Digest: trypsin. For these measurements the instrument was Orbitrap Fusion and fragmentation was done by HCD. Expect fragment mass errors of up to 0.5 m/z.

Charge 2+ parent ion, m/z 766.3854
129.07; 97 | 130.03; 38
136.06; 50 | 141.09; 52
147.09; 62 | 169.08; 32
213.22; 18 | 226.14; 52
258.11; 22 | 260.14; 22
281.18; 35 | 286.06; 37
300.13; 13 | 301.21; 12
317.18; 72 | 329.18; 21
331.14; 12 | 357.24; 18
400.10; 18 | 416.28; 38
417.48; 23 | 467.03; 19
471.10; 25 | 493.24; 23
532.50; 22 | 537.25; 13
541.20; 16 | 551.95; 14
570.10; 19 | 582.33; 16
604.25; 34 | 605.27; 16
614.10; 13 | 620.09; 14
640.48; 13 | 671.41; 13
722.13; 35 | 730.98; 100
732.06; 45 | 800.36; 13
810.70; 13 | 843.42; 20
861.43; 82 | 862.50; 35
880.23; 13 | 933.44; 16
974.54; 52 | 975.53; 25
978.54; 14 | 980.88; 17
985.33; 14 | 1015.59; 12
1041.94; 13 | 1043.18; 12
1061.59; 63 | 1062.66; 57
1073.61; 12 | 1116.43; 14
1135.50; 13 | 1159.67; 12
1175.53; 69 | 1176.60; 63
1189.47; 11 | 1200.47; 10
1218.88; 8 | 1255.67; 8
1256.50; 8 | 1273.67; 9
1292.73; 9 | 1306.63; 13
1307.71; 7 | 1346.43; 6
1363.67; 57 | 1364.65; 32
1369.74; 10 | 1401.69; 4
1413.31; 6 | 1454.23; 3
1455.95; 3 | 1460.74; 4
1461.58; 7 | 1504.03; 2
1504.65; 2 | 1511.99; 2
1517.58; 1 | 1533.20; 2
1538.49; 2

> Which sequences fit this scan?
APGMNSIEQGMVGLK
Match probability: 99%
Other possibilities: none found

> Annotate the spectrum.
147.09 is y_1, 260.14 is y_2, 317.18 is y_3, 416.28 is y_4, 604.25 is y_6, 861.43 is y_8, 974.54 is y_9, 1061.59 is y_10, 1175.53 is y_11, 1306.63 is y_12, 1363.67 is y_13, 1460.74 is y_14, 730.98 is y_14²⁺, 169.08 is b_2, 226.14 is b_3, 357.24 is b_4, 471.10 is b_5, 671.41 is b_7, 800.36 is b_8, 985.33 is b_10, 1116.43 is b_11, 129.07 is y_1-H2O, 300.13 is y_3-NH3, 843.42 is y_8-H2O, 541.20 is b_6-NH3, 141.09 is a_2, 329.18 is a_4, 605.27 is y_6 13C, 862.50 is y_8 13C, 975.53 is y_9 13C, 1176.60 is y_11 13C, 1307.71 is y_12 13C, 1364.65 is y_13 13C

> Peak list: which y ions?
y1, y2, y3, y4, y6, y8, y9, y10, y11, y12, y13 and y14.

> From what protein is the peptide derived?
YTH domain-containing family protein (ythdf1.S, A0A974BTF5), residues 190 to 204 (not unique: other genes encoding it, 1).

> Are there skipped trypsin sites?
None were missed.